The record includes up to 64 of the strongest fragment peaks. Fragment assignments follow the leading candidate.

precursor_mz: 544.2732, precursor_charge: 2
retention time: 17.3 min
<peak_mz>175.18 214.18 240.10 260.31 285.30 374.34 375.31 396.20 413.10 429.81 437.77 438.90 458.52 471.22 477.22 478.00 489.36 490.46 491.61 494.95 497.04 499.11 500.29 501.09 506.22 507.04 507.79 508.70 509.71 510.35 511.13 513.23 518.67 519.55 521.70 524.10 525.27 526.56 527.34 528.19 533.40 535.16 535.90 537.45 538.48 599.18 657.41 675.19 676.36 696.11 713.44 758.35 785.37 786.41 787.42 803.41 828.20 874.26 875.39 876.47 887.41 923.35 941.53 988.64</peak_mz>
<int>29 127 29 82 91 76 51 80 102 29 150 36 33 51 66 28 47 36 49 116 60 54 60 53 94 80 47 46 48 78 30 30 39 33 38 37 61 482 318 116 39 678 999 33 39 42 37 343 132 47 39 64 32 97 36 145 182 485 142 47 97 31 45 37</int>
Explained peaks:
y2	260.31
y4	489.36
y6	675.19
y7	803.41
y8	874.26
y8^2+	437.77
y9^2+	494.95
b2	214.18
b3	285.30
b4	413.10
b6	599.18
b7	713.44
b8	828.20
b9	941.53
y4-18	471.22
y6-18	657.41
y7-18	785.37
y7-17	786.41
b4-17	396.20
b5-17	525.27
b9-18	923.35
precursor-18^2+	535.16
y6 iso1	676.36
y7-17 iso1	787.42
y8 iso1	875.39
Peptide: VNAQEGNN[Deamidated]LK (85%); alternatively VNAQEGN[Deamidated]NLK (15%)
These differ only in where the modification sits.
Modified residues: deamidation on N8; Backbone bonds with an ion: 8 of 9; Protein match: Pyruvate:ferredoxin oxidoreductase (SAMN02745229_01393, A0A1M5XY24); Observed mass: 1086.532 Da

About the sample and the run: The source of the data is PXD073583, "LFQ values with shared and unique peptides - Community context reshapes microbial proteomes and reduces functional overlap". Cell pellets sonicated, proteins separated by SDS-PAGE with in-gel digestion, or S-Trap plus basic pH reversed-phase fractionation for pairwise pellets; supernatants enriched with StrataClean beads then gel. C18 nanoLC, CID data-dependent MS/MS on LTQ Orbitrap, Velos Pro or Elite. Sample details: medium: YCFA medium. Peptides were produced with trypsin as the protease. Tandem mass spectra were obtained by CID. MS2 resolution: low (0.5 m/z tolerance).